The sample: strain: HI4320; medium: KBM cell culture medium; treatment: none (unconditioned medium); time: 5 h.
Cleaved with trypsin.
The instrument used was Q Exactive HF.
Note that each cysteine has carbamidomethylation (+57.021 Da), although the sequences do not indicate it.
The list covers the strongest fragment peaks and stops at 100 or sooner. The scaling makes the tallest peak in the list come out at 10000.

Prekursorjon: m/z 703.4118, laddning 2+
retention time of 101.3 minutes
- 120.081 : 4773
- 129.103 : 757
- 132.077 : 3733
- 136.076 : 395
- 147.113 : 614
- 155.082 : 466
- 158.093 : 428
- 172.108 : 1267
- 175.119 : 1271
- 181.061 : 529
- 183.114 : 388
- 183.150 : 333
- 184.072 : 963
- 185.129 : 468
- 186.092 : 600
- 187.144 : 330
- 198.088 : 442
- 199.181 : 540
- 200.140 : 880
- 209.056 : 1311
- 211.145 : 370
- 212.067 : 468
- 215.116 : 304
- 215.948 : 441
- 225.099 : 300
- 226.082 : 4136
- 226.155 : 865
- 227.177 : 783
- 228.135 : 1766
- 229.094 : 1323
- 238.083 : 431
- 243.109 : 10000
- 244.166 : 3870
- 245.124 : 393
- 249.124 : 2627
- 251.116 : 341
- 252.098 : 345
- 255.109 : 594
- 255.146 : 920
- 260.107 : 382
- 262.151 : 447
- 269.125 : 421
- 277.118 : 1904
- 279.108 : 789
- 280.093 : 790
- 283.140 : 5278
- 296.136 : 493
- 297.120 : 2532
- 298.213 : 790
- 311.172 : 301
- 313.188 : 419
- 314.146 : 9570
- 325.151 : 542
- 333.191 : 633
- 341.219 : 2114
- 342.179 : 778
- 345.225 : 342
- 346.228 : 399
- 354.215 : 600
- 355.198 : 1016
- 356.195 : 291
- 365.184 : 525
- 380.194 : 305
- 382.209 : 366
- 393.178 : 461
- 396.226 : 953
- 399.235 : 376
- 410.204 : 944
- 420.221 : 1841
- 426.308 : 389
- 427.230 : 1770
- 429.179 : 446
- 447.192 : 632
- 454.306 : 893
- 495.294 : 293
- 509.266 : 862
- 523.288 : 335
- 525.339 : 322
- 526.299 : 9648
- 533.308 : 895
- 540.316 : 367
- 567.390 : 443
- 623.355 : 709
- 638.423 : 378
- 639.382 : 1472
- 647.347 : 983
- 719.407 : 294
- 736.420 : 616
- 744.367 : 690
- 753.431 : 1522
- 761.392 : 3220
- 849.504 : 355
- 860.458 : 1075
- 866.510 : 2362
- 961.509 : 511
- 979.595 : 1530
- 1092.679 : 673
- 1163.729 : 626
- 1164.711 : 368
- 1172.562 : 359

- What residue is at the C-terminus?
  Lysine, K.

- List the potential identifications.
  NQALILNLPGQPK
Probability: 0.99

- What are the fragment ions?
  129.10  y1-H2O
147.11  y1
155.08  int. PG
183.15  int. LP-CO
185.13  int. AL
199.18  int. LI-CO
200.14  int. LN-CO
211.15  int. LP
215.12  a2
225.10  b2-H2O
226.08  b2-NH3
226.16  y2-H2O
227.18  int. LI
228.14  int. LN
243.11  b2
244.17  y2
283.14  int. PGQ
296.14  b3-H2O
297.12  b3-NH3
298.21  int. ALI
313.19  int. QAL
314.15  b3
341.22  int. ILN
354.22  y3-H2O
355.20  y3-NH3
380.19  int. PGQP
382.21  int. NLPG
396.23  int. LPGQ
399.24  a4
410.20  b4-NH3
427.23  b4
454.31  int. LILN
523.29  b5-NH3
526.30  y5
540.32  b5
639.38  y6
753.43  y7
866.51  y8
979.60  y9
1092.68  y10
Likely interfering peptide: FESTINNLNNTVNNLSASR/3 at m/z 703.35, with y1 175.12, y2 262.15, b2 277.12, y3 333.19, y4 420.22, y5 533.31, y6 647.35, y7 761.39, y8 860.46, y9 961.51